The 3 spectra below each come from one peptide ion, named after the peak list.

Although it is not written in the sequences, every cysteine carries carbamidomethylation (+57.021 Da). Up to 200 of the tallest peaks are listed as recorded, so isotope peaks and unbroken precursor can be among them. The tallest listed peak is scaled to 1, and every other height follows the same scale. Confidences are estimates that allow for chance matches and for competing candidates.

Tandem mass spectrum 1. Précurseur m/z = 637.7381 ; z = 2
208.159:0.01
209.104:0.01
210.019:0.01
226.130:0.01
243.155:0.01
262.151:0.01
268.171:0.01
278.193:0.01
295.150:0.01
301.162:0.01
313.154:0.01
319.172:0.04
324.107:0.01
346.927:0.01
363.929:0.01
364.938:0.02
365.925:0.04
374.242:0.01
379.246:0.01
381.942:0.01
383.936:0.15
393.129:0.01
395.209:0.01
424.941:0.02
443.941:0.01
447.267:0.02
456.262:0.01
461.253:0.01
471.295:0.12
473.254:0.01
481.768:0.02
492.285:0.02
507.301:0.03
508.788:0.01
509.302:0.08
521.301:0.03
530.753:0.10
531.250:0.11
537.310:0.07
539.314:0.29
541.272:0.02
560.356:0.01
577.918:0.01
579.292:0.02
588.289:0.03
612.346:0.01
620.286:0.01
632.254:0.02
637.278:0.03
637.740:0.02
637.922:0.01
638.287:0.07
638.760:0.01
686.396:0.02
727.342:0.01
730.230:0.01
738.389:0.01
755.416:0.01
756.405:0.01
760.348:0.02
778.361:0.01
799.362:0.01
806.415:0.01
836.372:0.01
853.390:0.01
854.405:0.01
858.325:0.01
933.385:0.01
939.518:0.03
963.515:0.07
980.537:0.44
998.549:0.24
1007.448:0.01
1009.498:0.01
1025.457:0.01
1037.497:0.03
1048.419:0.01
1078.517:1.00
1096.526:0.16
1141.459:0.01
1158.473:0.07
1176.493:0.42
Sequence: S[+79.9663]RS[+79.9663]GS[+79.9663]IKGSR
Reliability: 90%
Peak annotations: 226.130 is b2-H3PO4, 262.151 is y2, 301.162 is y3-H2O, 319.172 is y3, 324.107 is b2, 393.129 is b3-H3PO4, 447.267 is y4, 560.356 is y5, 637.740 is precursor++, 686.396 is y7-H3PO4, 727.342 is y6, 730.230 is b6-H3PO4, 853.390 is y8-H3PO4, 858.325 is b7-H3PO4, 1009.498 is y9-H3PO4

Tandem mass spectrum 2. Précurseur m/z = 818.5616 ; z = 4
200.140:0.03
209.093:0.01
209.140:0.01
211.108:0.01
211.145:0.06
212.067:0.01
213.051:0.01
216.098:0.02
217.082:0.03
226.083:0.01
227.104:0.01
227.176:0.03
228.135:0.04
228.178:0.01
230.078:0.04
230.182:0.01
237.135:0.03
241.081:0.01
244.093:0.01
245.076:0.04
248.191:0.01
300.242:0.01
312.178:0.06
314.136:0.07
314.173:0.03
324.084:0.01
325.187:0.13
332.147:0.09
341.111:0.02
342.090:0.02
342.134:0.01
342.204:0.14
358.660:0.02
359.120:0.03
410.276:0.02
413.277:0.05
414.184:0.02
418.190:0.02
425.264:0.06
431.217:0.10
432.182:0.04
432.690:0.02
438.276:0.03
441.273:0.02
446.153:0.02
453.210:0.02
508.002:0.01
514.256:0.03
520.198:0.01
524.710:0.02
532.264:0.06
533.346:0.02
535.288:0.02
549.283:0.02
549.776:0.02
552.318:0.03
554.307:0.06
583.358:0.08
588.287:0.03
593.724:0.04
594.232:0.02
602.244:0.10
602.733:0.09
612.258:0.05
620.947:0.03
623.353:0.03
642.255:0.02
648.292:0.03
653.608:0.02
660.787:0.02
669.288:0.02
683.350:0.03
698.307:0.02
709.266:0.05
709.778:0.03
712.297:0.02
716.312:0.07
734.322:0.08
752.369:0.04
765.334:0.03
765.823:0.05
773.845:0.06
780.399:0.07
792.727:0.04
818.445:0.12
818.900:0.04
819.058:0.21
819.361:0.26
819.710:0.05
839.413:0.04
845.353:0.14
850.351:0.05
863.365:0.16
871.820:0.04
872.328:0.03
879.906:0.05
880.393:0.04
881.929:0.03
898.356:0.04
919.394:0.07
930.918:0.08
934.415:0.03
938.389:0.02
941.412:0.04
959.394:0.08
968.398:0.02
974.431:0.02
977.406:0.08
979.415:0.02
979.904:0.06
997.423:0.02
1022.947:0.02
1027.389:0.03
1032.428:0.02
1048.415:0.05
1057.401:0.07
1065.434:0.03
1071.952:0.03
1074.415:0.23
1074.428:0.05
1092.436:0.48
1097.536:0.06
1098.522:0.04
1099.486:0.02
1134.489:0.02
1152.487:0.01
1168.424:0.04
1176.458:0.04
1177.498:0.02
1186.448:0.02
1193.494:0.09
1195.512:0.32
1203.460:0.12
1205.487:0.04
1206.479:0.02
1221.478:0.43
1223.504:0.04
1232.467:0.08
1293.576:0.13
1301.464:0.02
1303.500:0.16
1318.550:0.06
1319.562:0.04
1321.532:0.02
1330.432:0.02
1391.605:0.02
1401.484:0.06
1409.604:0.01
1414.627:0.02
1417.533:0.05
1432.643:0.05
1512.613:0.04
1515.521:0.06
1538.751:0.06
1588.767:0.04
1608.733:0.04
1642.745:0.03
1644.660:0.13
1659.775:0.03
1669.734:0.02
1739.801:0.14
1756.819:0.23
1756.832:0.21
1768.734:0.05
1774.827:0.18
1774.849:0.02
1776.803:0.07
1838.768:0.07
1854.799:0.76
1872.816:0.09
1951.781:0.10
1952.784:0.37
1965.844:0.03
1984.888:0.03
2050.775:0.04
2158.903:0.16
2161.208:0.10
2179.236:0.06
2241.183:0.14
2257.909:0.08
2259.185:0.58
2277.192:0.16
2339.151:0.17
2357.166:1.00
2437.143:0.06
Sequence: GHHVTDSENDEPLNLNAS[+79.9663]DS[+79.9663]ES[+79.9663]EELHR
Reliability: 95%
Peak annotations: 312.178 is y2, 314.136 is b3-H2O, 325.187 is internal PLN, 332.147 is b3, 341.111 is internal END-H2O, 358.660 is b7-H2O++, 359.120 is internal END, 425.264 is y3, 431.217 is b4, 432.182 is b8++, 446.153 is internal DSEN, 453.210 is internal HVTD, 514.256 is b5-H2O, 524.710 is y8-H3PO4++, 532.264 is b5, 552.318 is internal PLNLN, 554.307 is y4, 602.244 is b11-H2O++, 602.733 is b11-NH3++, 623.353 is internal PLNLNA, 683.350 is y5, 716.312 is b13++, 734.322 is b7, 752.369 is y6-H3PO4, 845.353 is b8-H2O, 850.351 is y6, 863.365 is b8, 871.820 is y14-H3PO4++, 872.328 is y14-H3PO4++ isotope, 959.394 is b9-H2O, 977.406 is b9, 1048.415 is y8-H3PO4, 1074.428 is b10-H2O, 1092.436 is b10, 1203.460 is b11-H2O, 1221.478 is b11, 1318.550 is b12, 1319.562 is b12 isotope, 1330.432 is y10-H3PO4, 1401.484 is y11-H3PO4, 1515.521 is y12-H3PO4, 1952.784 is y16-H3PO4, 2050.775 is y16

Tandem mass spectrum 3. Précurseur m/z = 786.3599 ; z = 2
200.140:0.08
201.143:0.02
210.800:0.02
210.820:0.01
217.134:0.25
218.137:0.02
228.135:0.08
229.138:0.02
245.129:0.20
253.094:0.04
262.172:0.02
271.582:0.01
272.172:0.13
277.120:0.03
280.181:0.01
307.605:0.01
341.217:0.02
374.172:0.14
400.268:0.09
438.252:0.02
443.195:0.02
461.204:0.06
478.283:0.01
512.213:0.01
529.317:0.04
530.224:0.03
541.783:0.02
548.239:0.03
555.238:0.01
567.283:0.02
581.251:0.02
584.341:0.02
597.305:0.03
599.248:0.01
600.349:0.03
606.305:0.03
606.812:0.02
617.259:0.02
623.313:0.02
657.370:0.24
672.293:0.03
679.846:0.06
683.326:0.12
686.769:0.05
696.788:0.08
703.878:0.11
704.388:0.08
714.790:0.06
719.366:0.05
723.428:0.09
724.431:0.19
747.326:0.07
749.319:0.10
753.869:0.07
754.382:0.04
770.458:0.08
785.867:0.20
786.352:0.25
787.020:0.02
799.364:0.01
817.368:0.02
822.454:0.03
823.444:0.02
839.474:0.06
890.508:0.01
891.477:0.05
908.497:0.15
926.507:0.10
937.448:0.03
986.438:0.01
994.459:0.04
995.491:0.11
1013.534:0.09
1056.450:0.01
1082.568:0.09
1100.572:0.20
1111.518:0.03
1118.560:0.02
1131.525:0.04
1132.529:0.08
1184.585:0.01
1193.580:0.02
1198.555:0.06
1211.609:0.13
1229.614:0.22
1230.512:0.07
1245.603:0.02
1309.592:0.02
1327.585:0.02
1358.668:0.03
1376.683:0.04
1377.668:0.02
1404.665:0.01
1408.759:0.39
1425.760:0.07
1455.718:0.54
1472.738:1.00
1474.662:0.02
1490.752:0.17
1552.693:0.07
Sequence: PFESSSS[+79.9663]IGAEKPR
Reliability: 95%
Peak annotations: 217.134 is a2, 218.137 is a2 isotope, 245.129 is b2, 272.172 is y2, 374.172 is b3, 400.268 is y3, 443.195 is b4-H2O, 461.204 is b4, 529.317 is y4, 530.224 is b5-H2O, 548.239 is b5, 600.349 is y5, 617.259 is b6-H2O, 657.370 is y6, 770.458 is y7, 817.368 is b8-H3PO4, 839.474 is y8-H3PO4, 926.507 is y9-H3PO4, 937.448 is y8, 1013.534 is y10-H3PO4, 1100.572 is y11-H3PO4, 1111.518 is y10, 1198.555 is y11, 1229.614 is y12-H3PO4, 1309.592 is y12-H2O, 1327.585 is y12, 1376.683 is y13-H3PO4, 1474.662 is y13

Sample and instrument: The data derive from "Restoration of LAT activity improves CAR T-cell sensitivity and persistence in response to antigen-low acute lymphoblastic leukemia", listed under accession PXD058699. The sample under study is from Homo sapiens. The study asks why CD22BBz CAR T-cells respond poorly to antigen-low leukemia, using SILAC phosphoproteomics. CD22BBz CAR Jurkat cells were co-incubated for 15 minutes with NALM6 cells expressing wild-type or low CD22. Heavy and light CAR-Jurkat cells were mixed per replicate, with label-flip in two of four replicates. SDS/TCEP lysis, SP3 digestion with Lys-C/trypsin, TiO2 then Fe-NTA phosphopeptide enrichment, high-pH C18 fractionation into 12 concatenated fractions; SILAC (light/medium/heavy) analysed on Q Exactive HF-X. Enzyme: trypsin. MS instrument: Q Exactive HF-X. The peak lists were processed by MaxQuant, which moves fragments of known charge to their 1+ m/z.